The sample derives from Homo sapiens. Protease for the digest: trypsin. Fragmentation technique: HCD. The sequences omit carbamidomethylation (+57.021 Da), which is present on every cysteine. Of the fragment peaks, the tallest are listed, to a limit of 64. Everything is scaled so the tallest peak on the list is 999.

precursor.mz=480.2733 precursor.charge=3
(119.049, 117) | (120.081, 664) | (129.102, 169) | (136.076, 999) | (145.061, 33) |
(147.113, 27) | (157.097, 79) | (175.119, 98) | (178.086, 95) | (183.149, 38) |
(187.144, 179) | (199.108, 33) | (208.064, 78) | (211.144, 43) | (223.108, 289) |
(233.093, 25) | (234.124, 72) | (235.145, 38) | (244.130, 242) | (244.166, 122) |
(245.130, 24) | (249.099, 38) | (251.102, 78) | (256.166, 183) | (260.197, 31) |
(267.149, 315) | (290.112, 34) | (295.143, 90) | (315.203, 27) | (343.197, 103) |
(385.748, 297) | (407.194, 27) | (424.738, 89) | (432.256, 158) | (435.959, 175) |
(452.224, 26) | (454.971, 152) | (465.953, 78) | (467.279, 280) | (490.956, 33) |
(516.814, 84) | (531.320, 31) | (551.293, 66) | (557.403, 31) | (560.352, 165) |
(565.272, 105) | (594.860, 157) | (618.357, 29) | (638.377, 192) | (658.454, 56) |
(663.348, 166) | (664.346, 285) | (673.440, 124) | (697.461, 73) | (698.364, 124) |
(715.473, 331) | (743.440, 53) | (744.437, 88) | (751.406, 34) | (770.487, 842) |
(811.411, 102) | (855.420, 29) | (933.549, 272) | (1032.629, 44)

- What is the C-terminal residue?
  It is arginine (R).

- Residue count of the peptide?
  The peptide has 13 residues.

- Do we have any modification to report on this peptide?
  No, none to report.

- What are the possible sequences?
  YSGVVYPLKSLGR (very strong, 99%)

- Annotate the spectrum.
  internal-GV-CO: 129.10
Y immonium: 136.08
internal-SG: 145.06
internal-GV: 157.10
y1: 175.12
internal-PL-CO: 183.15
internal-PL: 211.14
a2: 223.11
b2-H2O: 233.09
internal-SGV: 244.13
b2: 251.10
internal-GVV: 256.17
b3-H2O: 290.11
internal-SGVV: 343.20
y7^2: 385.75
b4: 407.19
y4: 432.26
y8^2: 467.28
y9^2: 516.81
y5: 560.35
y11^2: 594.86
y12^2: 638.38
y6: 673.44
y7: 770.49
y8: 933.55
y9: 1032.63

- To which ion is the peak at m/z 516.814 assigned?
  Peak at m/z 516.814, assigned y9^2: the last 9 residues (VYPLKSLGR), charge 2+.

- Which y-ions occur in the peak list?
  y1, y4, y5, y6, y7, y8, y9, y11 and y12.